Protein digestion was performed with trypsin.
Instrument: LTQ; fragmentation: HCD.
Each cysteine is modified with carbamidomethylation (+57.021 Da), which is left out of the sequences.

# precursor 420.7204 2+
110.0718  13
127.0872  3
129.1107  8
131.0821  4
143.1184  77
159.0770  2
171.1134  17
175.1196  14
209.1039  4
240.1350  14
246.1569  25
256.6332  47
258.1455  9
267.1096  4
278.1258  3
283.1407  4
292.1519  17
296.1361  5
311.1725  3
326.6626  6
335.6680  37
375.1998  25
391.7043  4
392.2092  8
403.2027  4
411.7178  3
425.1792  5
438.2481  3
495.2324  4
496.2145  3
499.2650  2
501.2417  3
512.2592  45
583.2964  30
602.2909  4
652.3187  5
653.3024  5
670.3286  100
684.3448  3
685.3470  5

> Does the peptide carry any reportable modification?
No modification to report.

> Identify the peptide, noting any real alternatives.
GLSAHEAR
Conf.: 0.99

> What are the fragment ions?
[(110.0718, "H immonium"), (131.0821, "internal-SA-CO"), (143.1184, "a2"), (159.0770, "internal-SA"), (171.1134, "b2"), (175.1196, "y1"), (209.1039, "internal-AH"), (240.1350, "b3-H2O"), (246.1569, "y2"), (256.6332, "y4++"), (258.1455, "b3"), (267.1096, "internal-HE"), (278.1258, "internal-SAH-H2O"), (292.1519, "y5++"), (296.1361, "internal-SAH"), (311.1725, "b4-H2O"), (326.6626, "y6-H2O++"), (335.6680, "y6++"), (375.1998, "y3"), (392.2092, "y7++"), (411.7178, "parent-H2O++"), (425.1792, "internal-SAHE"), (495.2324, "y4-NH3"), (512.2592, "y4"), (583.2964, "y5"), (652.3187, "y6-H2O"), (653.3024, "y6-NH3"), (670.3286, "y6")]

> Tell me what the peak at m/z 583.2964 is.
m/z 583.2964 is due to y5, that is, the last 5 residues (AHEAR), charge 1+.

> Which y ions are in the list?
y1, y2, y3, y4, y5, y6 and y7.

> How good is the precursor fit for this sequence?
+1.5 ppm, based on a calculated m/z of 420.7198.

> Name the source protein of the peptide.
Probable heat resistant agglutinin 1 protein (RHE_CH03456, Q2K4M4), residues 242 to 249.